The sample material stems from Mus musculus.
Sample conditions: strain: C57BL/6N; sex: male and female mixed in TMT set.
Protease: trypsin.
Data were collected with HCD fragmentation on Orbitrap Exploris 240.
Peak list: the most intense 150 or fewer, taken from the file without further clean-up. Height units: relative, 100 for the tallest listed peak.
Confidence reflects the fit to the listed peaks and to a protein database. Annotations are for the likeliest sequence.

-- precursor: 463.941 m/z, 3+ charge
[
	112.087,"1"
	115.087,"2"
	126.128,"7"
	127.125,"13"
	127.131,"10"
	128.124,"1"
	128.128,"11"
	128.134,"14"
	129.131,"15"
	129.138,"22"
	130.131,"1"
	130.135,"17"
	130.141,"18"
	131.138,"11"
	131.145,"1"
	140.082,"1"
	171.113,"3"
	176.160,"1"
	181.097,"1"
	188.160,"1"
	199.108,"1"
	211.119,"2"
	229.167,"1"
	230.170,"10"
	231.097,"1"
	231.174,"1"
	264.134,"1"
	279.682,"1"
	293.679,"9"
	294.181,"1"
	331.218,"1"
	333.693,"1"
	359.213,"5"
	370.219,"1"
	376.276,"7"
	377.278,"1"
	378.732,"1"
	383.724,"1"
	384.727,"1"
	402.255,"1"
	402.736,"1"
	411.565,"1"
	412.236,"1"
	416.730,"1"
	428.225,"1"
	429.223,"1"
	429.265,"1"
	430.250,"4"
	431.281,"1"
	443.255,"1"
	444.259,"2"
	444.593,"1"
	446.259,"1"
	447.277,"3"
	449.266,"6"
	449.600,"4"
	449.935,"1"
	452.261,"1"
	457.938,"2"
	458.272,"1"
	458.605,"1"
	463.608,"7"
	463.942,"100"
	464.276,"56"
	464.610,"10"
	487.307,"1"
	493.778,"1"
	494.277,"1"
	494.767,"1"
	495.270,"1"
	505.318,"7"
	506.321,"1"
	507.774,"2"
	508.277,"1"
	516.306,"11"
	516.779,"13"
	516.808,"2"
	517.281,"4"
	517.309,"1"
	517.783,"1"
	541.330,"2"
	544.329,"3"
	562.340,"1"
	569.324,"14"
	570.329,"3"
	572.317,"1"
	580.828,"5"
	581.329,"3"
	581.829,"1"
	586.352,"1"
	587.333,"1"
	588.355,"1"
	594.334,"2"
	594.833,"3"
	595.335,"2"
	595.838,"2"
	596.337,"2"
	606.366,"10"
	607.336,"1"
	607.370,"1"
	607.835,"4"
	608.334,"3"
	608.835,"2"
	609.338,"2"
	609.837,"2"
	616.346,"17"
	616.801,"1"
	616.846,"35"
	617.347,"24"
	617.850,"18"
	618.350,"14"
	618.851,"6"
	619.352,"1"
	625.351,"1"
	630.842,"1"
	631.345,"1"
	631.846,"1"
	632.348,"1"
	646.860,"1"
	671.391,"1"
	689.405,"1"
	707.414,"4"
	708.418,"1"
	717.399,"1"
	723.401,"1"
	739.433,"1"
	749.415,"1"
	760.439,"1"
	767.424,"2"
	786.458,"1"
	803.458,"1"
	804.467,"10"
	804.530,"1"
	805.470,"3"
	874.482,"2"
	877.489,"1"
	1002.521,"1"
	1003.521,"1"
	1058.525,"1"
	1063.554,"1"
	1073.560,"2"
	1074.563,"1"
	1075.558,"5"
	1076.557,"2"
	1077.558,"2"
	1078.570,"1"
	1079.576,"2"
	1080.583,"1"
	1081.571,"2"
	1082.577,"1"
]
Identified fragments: y1 +K(+229.16) 376.276; y2 +E 505.318; y3 +T 606.366; y4 +T 707.414; y5 +P 804.467; y5 2+ 402.736; y7 2+ +AR 516.306; b1 +(+229.16)-E 359.213; b2 +A 430.250; b3 +R 586.352; b3 2+ 293.679; b6 2+ +PTT 443.255; b7 2+ +E 507.774; y2-H2O 487.307; y3-H2O 588.355; y4-H2O 689.405; y5-H2O 786.458; b2-H2O 412.236; b3-NH3 569.324; b4-NH3 2+ 333.693; b5-NH3 767.424; b5-H2O 2+ 383.724; a1 331.218; a2 402.255; precursor-H2O 3+ 457.938; precursor 3+ 463.942; imm. R-NH3 112.087; cleaved tag 230.170; reporter 126.128; reporter 127.125; reporter 127.131; reporter 128.124; reporter 128.128; reporter 128.134; reporter 129.131; reporter 129.138; reporter 130.131; reporter 130.135; reporter 130.141; reporter 131.138; reporter 131.145; cleaved tag isotope 231.174; b3 2+ isotope 294.181; y1 isotope 377.278; precursor-H2O 3+ isotope 458.272; precursor-H2O 3+ 2nd isotope 458.605; precursor 3+ isotope 464.276; precursor 3+ 2nd isotope 464.610; y2 isotope 506.321; b7 2+ isotope 508.277; y7 2+ isotope 516.808; y7 2+ 2nd isotope 517.309; b3-NH3 isotope 570.329; y3 isotope 607.370; y4 isotope 708.418; y5 isotope 805.470
What it could be:
1) (+229.16)-EARPTTEK(+229.16) (prob. 0.99)
Modified residues: a TMT 6/10/11-plex tag on the N-terminus and a TMT 6/10/11-plex tag on K8
Elemental formula: C54[13C]8H106N14[15N]2O19
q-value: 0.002
From protein: Sarcosine dehydrogenase, mitochondrial (Sardh, Q99LB7)
Position in protein: 31-38
Protein's organism: Mus musculus
Measured neutral mass: 1388.801 Da
Peptide ends: one end was not made by the enzyme
Order not shown by the fragments: none